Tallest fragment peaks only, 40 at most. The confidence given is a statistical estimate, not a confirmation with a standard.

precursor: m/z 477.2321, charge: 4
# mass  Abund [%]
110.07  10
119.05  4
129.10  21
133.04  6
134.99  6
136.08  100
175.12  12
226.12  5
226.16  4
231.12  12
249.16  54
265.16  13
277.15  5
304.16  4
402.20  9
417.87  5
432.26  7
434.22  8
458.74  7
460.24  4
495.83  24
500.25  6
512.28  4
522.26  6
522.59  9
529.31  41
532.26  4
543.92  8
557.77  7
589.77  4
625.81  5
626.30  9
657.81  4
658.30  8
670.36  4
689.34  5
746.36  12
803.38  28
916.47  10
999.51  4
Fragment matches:
175.12,y1
304.16,y2
432.26,y3
529.31,y4
265.16,y4(2+)
689.34,y5
746.36,y6
803.38,y7
402.20,y7(2+)
916.47,y8
458.74,y8(2+)
532.26,y9(2+)
589.77,y10(2+)
658.30,y11(2+)
543.92,y14(3+)
277.15,b2
512.28,y4-NH3
999.51,y9-CH4SO
500.25,y9-CH4SO(2+)
557.77,y10-CH4SO(2+)
626.30,y11-CH4SO(2+)
249.16,a2
226.16,int PK
110.07,imm(H)
133.04,imm(C(cam))
136.08,imm(Y)
Proposed peptide: YIADKHN(+0.98)M(+15.99)LGGC(+57.02)PKER (95%)
Modified residues: deamidation on N7, oxidation on M8 and carbamidomethylation on C12; Elemental formula: C80H128N24O26S2; Monoisotopic mass: 1904.8873 Da; Precursor error: +6.3 ppm; Intensity explained: 76%; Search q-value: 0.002; Protein match: Glutathione S-transferase class-mu 26 kDa isozyme (P08515); Location: 74-89; Protein's organism: Schistosoma japonicum; Stretches of unproven order: Y1-I2, A3-K5

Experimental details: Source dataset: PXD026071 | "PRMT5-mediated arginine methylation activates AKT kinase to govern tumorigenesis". Organism(s): Homo sapiens. The study asks whether arginine methylation directly regulates AKT kinase activity and identifies PRMT5-mediated symmetric dimethylation of AKT1 at R391. For mass spectrometry, HA-AKT1 was expressed in HEK293T cells, immunoprecipitated, gel-purified and digested to map the methylation site. Sample details: strain: HEK293T; material: cells; genotype: HA-AKT1 overexpression; time: 48 h post transfection; extract: HA immunoprecipitation, AKT1 gel band. Digested with trypsin. Instrument: Orbitrap Fusion Lumos (fragmentation by HCD).